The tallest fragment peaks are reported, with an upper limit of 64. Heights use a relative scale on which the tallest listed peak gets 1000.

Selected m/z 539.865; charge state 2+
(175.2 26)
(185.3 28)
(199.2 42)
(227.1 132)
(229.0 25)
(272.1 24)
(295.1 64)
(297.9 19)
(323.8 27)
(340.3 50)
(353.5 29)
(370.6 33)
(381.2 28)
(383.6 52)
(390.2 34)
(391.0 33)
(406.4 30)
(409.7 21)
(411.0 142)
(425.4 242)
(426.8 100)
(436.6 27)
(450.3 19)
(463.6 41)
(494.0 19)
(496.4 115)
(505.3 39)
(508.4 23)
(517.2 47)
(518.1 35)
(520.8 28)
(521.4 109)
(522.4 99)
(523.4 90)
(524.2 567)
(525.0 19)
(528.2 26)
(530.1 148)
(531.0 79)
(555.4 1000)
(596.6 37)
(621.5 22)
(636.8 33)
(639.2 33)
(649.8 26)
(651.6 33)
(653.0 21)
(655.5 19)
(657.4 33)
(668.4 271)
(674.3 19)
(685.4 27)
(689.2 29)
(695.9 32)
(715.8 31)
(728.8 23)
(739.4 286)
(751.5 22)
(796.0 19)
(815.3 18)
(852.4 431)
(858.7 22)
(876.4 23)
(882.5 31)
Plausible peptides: {"LLLAIPPTLK": "secure"}
Modifications: none; Backbone bonds with an ion: 5 of 9; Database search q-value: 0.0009; Neutral mass: 1077.715 Da; Residues the ladder does not order: P7-K10
Labelled peaks: y5 555.4, y6 668.4, y7 739.4, y8 852.4, y8++ 426.8, b2 227.1, b3 340.3, b4 411.0, b5 524.2, b6 621.5, a2 199.2, a5 496.4

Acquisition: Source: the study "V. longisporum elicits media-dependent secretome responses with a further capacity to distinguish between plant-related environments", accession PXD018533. The sample is from Verticillium longisporum. Sample conditions: strain: Vl43; material: culture supernatant (exoproteome); medium: simulated xylem medium; time: 4 days in test medium after 4 days pre-culture. The peptides come from proteins digested with trypsin. Peptides were fragmented with CID and the spectra were recorded on LTQ Orbitrap Velos. The fragment scans are low resolution (about ±0.5 m/z).